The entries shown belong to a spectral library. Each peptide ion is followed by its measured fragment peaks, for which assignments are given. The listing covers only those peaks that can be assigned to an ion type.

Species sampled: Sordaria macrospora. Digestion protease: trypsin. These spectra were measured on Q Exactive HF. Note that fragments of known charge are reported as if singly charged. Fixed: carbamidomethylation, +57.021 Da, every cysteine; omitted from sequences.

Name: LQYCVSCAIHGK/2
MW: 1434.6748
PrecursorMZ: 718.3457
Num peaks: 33
101.072 4 immonium Q
110.072 10 immonium H
129.103 14 y1-H2O
130.087 4 y1-NH3
133.043 6 immonium C(cam)
136.076 18 immonium Y
147.113 11 y1
186.124 4 y2-H2O
195.088 8 internal-HG
204.135 21 y2
214.155 5 a2
225.124 27 b2-NH3
242.151 100 b2
264.134 4 internal-QY-CO
292.130 4 internal-QY
319.108 4 internal-SCA
323.185 7 y3-H2O
324.101 21 internal-YC
341.194 63 y3
405.215 13 b3
423.171 5 internal-YCV
454.277 13 y4
516.245 6 y9^2
525.317 9 y5
597.778 6 y10^2
668.320 4 y6-NH3
685.344 12 y6
772.380 62 y7
871.447 38 y8
1031.478 40 y9
1176.526 6 y10-H2O
1194.542 81 y10
1304.582 25 y11-H2O
Certainty: 0.99

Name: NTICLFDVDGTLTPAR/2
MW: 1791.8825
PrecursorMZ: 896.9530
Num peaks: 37
133.044 5 immonium C(cam)
175.120 16 y1
188.103 16 a2
197.129 5 internal-TI-H2O
198.088 29 b2-H2O
215.139 5 internal-TI
216.098 44 b2
246.128 14 internal-IC-CO
274.123 28 internal-IC
298.174 6 internal-TLT-H2O
301.187 7 a3
311.172 31 b3-H2O
316.187 21 internal-TLT
326.182 8 y3-NH3
329.183 27 b3
343.209 47 y3
362.170 10 internal-FDV
387.206 5 internal-ICL
421.190 6 internal-CLF
444.257 22 y4
489.211 17 b4
536.217 10 internal-CLFD
584.283 9 b5-H2O
602.291 6 b5
658.397 6 y6
715.413 68 y7
731.364 5 b6-H2O
732.343 5 b6-NH3
813.405 4 y8-NH3
830.439 51 y8
929.509 44 y9
1044.534 70 y10
1191.603 100 y11
1304.685 54 y12
1446.697 9 y13-H2O
1464.719 83 y13
1577.806 11 y14
Certainty: 0.90